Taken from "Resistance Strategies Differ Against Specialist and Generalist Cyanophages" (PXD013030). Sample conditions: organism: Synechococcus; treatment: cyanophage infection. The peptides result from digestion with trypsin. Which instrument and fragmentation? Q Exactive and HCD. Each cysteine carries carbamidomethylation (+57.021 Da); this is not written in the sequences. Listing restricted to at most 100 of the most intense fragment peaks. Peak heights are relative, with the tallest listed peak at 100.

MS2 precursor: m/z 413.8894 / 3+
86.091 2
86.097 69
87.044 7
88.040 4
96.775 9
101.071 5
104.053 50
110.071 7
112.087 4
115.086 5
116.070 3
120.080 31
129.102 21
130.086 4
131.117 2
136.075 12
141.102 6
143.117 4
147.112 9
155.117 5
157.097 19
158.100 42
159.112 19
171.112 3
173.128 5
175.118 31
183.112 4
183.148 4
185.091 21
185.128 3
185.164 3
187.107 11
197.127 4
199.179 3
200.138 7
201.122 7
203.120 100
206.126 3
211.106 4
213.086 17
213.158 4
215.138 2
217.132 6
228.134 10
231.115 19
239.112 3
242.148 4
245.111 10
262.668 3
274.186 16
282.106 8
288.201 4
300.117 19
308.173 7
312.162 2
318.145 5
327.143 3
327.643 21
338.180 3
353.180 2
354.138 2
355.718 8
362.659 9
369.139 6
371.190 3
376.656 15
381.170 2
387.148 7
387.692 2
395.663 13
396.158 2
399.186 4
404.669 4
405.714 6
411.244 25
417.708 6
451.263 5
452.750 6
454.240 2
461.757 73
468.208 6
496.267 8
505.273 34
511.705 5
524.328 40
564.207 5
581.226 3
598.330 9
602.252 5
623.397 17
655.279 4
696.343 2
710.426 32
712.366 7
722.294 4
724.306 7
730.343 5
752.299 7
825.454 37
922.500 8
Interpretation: MVSPDSVLHVR (0.99)
Modified residues: none; Elemental formula: C53H90N16O16S; Mass error: +1.8 ppm; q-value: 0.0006; Measured neutral mass: 1238.646 Da; Termini: one end was not made by the enzyme; Residues whose order the peaks leave open: M1-V2
Fragment annotation:
y1+: 175.118
y2+: 274.186
y3+: 411.244
y3++: 206.126
y4+: 524.328
y4++: 262.668
y5+: 623.397
y6+: 710.426
y6++: 355.718
y7+: 825.454
y8+: 922.500
y8++: 461.757
y8+++: 308.173
y9++: 505.273
b2+: 231.115
b3+: 318.145
y8-H2O++: 452.750
y9-H2O++: 496.267
a2+: 203.120
int(SP-CO): 157.097
int(VS-CO): 159.112
int(SP): 185.091
int(VL-CO): 185.164
int(VS): 187.107
int(PD): 213.086
int(VL): 213.158
int(SPD-H2O): 282.106
int(SPD): 300.117
int(SPDS): 387.148
int(VSPD): 399.186
immonium L/I: 86.097
immonium D: 88.040
immonium M: 104.053
immonium H: 110.071
immonium R-NH3: 112.087